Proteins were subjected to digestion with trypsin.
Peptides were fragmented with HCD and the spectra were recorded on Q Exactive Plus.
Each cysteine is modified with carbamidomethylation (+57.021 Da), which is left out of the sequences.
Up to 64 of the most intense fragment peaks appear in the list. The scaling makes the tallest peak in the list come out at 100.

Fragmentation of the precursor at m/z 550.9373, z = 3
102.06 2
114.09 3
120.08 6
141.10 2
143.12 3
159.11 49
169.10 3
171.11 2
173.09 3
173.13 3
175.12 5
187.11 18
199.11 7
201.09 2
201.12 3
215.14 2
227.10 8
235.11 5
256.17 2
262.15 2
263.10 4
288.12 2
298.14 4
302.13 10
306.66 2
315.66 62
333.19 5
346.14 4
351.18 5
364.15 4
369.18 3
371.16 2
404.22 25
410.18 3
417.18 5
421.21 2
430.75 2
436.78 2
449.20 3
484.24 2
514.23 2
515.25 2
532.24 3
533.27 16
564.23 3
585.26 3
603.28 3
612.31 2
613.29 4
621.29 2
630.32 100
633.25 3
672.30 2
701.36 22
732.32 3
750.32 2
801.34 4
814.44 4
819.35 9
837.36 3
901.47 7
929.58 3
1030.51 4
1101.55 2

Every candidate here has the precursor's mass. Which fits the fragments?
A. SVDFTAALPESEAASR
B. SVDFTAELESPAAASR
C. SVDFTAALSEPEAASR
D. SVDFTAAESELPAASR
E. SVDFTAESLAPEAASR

E = SVDFTAESLAPEAASR. Matches (b and y ions) = 11 for A, 12 for B, 13 for C, 10 for D and 19 for E.

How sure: 0.99
Marked peaks:
immonium E: 102.06
immonium F: 120.08
a2: 159.11
b2-H2O: 169.10
internal-TA: 173.09
internal-SL-CO: 173.13
y1: 175.12
b2: 187.11
internal-PE-CO: 199.11
internal-AE: 201.09
internal-SL: 201.12
internal-PE: 227.10
internal-DF-CO: 235.11
y2: 262.15
internal-DF: 263.10
internal-AES: 288.12
internal-APE: 298.14
b3: 302.13
y6-H2O++: 306.66
y6++: 315.66
y3: 333.19
internal-DFT-H2O: 346.14
y7++: 351.18
internal-DFT: 364.15
internal-APEA: 369.18
y4: 404.22
a4: 421.21
b4: 449.20
y5-H2O: 515.25
b5-H2O: 532.24
y5: 533.27
b6-H2O: 603.28
y6-H2O: 612.31
y6-NH3: 613.29
b6: 621.29
y6: 630.32
y7: 701.36
b7-H2O: 732.32
b7: 750.32
y8: 814.44
b8-H2O: 819.35
b8: 837.36
y9: 901.47
y10: 1030.51
y11: 1101.55